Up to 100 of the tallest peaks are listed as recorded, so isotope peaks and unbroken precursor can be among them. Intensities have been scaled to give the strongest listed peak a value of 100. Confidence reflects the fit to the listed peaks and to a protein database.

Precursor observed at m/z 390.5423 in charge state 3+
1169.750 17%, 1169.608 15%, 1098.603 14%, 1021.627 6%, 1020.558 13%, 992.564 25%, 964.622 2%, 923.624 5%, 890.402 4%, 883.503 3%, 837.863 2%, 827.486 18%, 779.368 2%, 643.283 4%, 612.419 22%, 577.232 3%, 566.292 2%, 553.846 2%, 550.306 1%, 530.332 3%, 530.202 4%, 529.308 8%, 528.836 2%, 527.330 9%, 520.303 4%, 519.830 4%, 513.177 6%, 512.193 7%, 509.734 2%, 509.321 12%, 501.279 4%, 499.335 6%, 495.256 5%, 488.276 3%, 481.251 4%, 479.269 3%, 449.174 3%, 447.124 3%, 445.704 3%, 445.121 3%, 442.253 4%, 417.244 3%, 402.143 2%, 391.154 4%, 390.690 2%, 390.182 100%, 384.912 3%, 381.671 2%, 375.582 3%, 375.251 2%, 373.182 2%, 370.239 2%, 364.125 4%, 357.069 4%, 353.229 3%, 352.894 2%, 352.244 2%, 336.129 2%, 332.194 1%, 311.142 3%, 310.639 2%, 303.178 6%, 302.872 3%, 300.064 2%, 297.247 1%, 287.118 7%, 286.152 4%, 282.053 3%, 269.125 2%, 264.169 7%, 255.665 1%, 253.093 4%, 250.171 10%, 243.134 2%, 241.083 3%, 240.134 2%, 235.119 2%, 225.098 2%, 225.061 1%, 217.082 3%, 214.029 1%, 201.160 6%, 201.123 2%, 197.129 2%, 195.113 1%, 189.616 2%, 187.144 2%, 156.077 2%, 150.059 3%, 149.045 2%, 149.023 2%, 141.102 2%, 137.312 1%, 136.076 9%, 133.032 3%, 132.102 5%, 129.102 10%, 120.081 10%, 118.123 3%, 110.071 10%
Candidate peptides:
* REKLIQDHM [99%]
Mods: none | Elemental formula: C49H84N16O15S | Calculated monoisotopic mass: 1168.6023 Da | Matched intensity: 26% | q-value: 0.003 | From protein: Histone acetyltransferase KAT6A (KAT6A, Q92794) | Residues: 749-757 | Taxon: Homo sapiens | Order not shown by the fragments: R1-E2, K3-L4
Matched peaks: Imm-H at 110.071 | y1 at 150.059 | b4++ at 264.169 | b2-NH3 at 269.125 | b2 at 286.152 | y2 at 287.118 | y3 at 402.143 | b7++ at 442.253 | a4 at 499.335 | b4-H2O at 509.321 | y4-H2O at 512.193 | y4-NH3 at 513.177 | b4 at 527.330 | y4 at 530.202 | y5 at 643.283 | b7 at 883.503 | a8 at 992.564 | b8 at 1020.558 | precursor at 1169.608

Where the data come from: The biological source of the sample is Homo sapiens. The sample: material: primary tumor tissue (large intestine); clinical group: colorectal adenocarcinoma; extract: HLA class I peptides (W6/32 immunoprecipitation). Protease treatment was omitted before the peptides were measured. Which instrument? Orbitrap Ascend.